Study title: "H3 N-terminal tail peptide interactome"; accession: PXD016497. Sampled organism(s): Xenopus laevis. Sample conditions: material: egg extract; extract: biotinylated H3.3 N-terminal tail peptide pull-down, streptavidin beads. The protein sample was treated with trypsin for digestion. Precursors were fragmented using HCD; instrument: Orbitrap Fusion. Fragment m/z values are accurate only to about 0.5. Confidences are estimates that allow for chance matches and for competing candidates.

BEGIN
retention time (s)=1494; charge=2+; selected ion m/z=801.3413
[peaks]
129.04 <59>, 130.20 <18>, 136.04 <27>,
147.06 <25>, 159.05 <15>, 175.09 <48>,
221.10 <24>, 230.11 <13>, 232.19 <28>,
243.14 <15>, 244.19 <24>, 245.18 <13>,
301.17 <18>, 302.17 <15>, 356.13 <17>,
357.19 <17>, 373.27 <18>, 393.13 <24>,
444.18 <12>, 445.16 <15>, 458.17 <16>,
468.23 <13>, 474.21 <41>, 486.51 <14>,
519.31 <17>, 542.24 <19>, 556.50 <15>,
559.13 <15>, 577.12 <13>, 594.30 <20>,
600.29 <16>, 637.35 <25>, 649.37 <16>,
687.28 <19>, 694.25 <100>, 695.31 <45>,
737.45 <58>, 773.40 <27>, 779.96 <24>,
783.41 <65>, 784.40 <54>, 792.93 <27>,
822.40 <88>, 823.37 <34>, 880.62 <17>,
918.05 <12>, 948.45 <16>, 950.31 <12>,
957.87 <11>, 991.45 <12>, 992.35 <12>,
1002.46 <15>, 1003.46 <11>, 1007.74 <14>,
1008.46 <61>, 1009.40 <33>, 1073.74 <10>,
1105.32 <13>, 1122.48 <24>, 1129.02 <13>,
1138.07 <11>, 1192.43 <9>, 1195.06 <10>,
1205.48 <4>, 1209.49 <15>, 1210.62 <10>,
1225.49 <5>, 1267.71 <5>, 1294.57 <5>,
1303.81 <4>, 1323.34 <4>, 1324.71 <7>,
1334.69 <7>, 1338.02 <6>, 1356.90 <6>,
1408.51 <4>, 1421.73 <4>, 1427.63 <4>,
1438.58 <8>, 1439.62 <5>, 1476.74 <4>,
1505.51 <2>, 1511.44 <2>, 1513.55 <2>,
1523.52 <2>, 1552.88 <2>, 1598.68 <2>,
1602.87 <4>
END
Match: YGGDSNWQGYNQGR
Confidence: 0.99
Modifications: none | Elemental formula: C68H92N22O24 | Monoisotopic mass: 1600.6655 Da | Precursor error: +1.6 ppm | Share of listed intensity explained: 41% | Measured neutral mass: 1600.668 Da
Peak labels:
mz,ion
175.09,y1
232.19,y2
474.21,y4
637.35,y5
694.25,y6
822.40,y7
1008.46,y8
1122.48,y9
1209.49,y10
1324.71,y11
1438.58,y13
221.10,b2
393.13,b4
594.30,b6
1427.63,b13
991.45,y8-NH3
577.12,b6-NH3
1225.49,b11-NH3
159.05,imm(W)
695.31,y6 isotope
823.37,y7 isotope
1009.40,y8 isotope
1210.62,y10 isotope
1439.62,y13 isotope